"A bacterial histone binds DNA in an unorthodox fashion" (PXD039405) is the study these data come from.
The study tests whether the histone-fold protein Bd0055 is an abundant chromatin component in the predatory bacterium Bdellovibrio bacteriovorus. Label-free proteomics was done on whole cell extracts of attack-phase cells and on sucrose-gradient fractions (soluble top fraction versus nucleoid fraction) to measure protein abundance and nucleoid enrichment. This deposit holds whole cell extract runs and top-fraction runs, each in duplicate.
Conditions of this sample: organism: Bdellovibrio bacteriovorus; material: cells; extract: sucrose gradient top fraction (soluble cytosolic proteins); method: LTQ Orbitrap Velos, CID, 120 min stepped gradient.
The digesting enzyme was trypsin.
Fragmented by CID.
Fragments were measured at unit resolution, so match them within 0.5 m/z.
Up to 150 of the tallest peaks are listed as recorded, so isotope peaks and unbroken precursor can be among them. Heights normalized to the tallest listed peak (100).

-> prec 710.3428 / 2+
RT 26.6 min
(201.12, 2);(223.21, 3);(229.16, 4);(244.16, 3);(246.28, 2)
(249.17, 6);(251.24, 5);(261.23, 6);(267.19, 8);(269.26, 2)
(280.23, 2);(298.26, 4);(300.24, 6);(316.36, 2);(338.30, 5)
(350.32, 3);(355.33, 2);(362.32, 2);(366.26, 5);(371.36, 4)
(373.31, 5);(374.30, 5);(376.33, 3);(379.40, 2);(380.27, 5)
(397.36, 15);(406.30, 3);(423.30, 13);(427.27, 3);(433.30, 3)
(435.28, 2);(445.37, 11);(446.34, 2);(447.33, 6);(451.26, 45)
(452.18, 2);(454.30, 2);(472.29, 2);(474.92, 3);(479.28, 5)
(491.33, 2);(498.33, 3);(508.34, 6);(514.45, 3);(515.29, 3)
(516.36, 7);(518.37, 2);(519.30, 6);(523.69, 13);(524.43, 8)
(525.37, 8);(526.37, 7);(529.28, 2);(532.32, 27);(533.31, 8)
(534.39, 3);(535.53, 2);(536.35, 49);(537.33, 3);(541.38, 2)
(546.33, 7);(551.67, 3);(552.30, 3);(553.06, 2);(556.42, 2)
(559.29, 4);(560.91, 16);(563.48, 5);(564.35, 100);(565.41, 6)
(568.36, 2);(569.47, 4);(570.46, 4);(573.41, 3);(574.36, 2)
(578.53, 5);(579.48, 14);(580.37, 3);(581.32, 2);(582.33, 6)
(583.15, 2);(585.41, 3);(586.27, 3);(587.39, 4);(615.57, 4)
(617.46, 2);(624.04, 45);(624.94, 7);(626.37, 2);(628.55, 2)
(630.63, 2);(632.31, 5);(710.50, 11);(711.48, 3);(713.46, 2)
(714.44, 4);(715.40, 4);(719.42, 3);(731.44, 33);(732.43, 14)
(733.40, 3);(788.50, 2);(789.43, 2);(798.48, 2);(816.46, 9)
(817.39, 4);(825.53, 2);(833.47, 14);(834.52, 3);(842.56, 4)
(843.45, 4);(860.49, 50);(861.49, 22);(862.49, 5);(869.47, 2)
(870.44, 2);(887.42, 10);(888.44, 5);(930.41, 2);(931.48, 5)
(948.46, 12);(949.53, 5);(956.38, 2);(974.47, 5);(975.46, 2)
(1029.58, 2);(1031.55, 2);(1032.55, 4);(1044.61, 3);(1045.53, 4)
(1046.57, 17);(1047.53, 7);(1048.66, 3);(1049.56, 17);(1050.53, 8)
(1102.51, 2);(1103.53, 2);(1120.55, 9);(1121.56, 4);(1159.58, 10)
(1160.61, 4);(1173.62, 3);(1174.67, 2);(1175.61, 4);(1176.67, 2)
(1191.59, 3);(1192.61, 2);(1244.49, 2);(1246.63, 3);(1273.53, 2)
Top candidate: DLAATDNSK[Carbamidomethyl]ADNK
Conf.: 90%
Alternatives: none
Elemental formula: C56H94N18O25
Theoretical neutral mass: 1418.6638 Da
Precursor error: +5.1 ppm
Bonds covered: 10 of 12
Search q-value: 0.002
Protein's organism: Bdellovibrio bacteriovorus
Order taken from the database: D1-L2, N12-K13
Fragment ions: y2 261.23; y3 376.33; y4 447.33; y5 632.31; y6 719.42; y7 833.47; y8 948.46; y9 1049.56; y9^2 525.37; y10 1120.55; y10^2 560.91; y11 1191.59; b2 229.16; b3 300.24; b5 472.29; b10 1044.61; b11 1159.58; y2-NH3 244.16; y7-NH3 816.46; y8-NH3 931.48; y9-H2O 1031.55; y9-NH3 1032.55; y11-H2O 1173.62; a2 201.12; y7-NH3 M+1 817.39; y7 M+1 834.52; y8 M+1 949.53; y9 M+1 1050.53; y10 M+1 1121.56; b11 M+1 1160.61; y11 M+1 1192.61